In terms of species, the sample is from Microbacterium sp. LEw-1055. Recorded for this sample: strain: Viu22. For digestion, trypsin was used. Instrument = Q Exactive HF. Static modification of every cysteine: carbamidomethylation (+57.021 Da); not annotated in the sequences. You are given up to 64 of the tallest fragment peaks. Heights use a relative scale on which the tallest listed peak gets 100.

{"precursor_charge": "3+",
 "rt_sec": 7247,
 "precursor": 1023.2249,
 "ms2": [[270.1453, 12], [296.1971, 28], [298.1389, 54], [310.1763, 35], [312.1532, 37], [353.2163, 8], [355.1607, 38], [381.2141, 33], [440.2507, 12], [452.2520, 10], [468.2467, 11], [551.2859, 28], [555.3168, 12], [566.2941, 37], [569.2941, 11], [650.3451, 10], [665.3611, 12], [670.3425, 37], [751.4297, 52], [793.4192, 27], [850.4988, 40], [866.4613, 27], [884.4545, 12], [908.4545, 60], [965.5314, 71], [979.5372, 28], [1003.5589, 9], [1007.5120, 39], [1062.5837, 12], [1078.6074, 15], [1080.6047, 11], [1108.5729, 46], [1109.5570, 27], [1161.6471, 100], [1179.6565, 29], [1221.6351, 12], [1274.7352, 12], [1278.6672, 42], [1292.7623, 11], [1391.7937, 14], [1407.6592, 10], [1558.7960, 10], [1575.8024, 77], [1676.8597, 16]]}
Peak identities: {"310.1763": "y(2) +YK", "381.2141": "y(3) +A", "452.2520": "y(4) +A", "566.2941": "y(5) +N", "665.3611": "y(6) +V", "793.4192": "y(7) +Q", "908.4545": "y(8) +D", "1007.5120": "y(9) +V", "1108.5729": "y(10) +T", "1221.6351": "y(11) +L", "1278.6672": "y(12) +G", "1575.8024": "y(15) +PAE", "1676.8597": "y(16) +T", "296.1971": "b(3) +VPV", "751.4297": "b(8)", "850.4988": "b(9) +V", "965.5314": "b(10) +D", "1078.6074": "b(11) +L", "1179.6565": "b(12) +T", "1292.7623": "b(13) +I", "1391.7937": "b(14) +V", "1558.7960": "y(15)-NH3", "1161.6471": "b(12)-H2O", "1274.7352": "b(13)-H2O", "270.1453": "int TPA", "298.1389": "int PAE", "355.1607": "int PAEG", "468.2467": "int PAEGL", "555.3168": "int PTGSIV", "569.2941": "int PAEGLT"}
Hits:
#1 VPVPTGSIVDLTIVTPAEGLTVDQVNAAYK 0.99
Mods: none; Molecular formula: C138H227N33O45; Error: +1.3 ppm; Intensity explained: 78%; Bond coverage: 20 of 29; Observed mass: 3066.653 Da; Order taken from the database: V1-V3, P4-I8, P16-E18, Y29-K30